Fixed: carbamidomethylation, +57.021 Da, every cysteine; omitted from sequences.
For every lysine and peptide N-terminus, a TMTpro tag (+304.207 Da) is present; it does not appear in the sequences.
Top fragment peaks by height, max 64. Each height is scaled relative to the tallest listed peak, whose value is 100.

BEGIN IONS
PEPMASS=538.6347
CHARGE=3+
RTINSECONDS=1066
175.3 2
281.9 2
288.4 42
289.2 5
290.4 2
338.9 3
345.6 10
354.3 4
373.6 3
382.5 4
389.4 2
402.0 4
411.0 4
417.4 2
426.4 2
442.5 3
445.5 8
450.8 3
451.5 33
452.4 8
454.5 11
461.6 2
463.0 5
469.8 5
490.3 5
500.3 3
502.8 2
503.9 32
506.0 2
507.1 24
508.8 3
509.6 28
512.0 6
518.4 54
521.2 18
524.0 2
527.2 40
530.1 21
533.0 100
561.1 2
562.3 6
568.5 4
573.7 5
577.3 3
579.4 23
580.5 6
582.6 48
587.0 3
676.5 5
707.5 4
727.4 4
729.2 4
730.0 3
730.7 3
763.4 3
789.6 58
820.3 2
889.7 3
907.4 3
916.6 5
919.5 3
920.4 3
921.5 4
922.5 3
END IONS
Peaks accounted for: 451.5 y1; 579.4 y2; 707.5 y3; 426.4 y5++; 469.8 y6++; 587.0 y8++; 676.5 b3; 763.4 b4; 820.3 b5; 907.4 b6; 454.5 b6++; 518.4 b7++; 582.6 b8++; 509.6 b7-H2O++ or b7-NH3++; 533.0 precursor-H2O+++; 452.4 y1 iso1; 580.5 y2 iso1
Best match: HSFSGSQQK
Probability: 0.99
Lower-ranked matches: n/a
Chemical formula: C58[13C]14H114N16[15N]4O21
Calculated mass: 1612.8818 Da
Bonds covered: 7 of 8
Protein: Zinc finger ZZ-type and EF-hand domain-containing protein 1 (ZZEF1, O43149)
Measured neutral mass: 1612.882 Da

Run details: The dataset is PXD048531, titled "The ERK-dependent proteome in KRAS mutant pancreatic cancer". Biological source: Homo sapiens. Urea lysis, reduction/alkylation, LysC/trypsin digestion, TMTpro 16-plex labelling, high-pH RP fractionation (24 proteome fractions; Fe-NTA then TiO2 phosphoenrichment), nanoLC C18 120 min on Orbitrap Fusion Lumos, SPS-MS3 for proteome, HCD MS2 for phosphoproteome. Recorded for this sample: material: cultured cells; health: pancreatic ductal adenocarcinoma (KRAS mutant); extract: total peptides (global proteome); multiplexed conditions: SCH772984 1 uM vs vehicle (DMSO), 1 h and 24 h; fraction: 8. Digestion enzyme: trypsin. Spectra were acquired by CID fragmentation; the instrument was Orbitrap Fusion Lumos. Expect fragment mass errors of up to 0.5 m/z.